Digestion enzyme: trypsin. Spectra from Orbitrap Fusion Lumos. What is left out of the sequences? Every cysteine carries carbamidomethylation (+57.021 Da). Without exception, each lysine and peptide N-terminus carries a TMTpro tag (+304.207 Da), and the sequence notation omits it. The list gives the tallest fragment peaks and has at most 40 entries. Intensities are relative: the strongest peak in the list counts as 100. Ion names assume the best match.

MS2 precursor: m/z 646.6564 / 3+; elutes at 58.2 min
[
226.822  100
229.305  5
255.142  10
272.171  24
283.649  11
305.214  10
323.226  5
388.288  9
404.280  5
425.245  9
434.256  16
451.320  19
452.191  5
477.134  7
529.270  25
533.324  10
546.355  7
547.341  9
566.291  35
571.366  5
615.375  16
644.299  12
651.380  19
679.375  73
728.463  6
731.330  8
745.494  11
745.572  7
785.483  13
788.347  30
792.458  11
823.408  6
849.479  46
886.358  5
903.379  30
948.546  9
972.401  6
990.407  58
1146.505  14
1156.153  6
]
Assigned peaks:
ion	m/z
y2-NH3	255.142
y2	272.171
tag ion	305.214
y8++	452.191
y4	529.270
b3	566.291
b4-CH4SO	615.375
y5	644.299
a4	651.380
b4	679.375
b5-CH4SO	728.463
y6	731.330
b6-CH4SO	785.483
y7	788.347
b5	792.458
b6	849.479
y8-NH3	886.358
y8	903.379
b7	948.546
y9-H2O	972.401
y9	990.407
y11	1146.505
Peptide: M[Oxidation]GGLLGVSN[Deamidated]GSDQEPR
Certainty: high
Modifications: oxidation on M1 and deamidation on N9; Molecular formula: C73[13C]7H133N21[15N]2O30S; Precursor mass error: -0.6 ppm; Matched intensity: 65%; Cleavages seen: 11 of 15; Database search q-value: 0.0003; Protein match: Probable cytosol aminopeptidase (pepA, Q6MH10); Location: 229-244; Species: Bdellovibrio bacteriovorus; Neutral mass: 1936.947 Da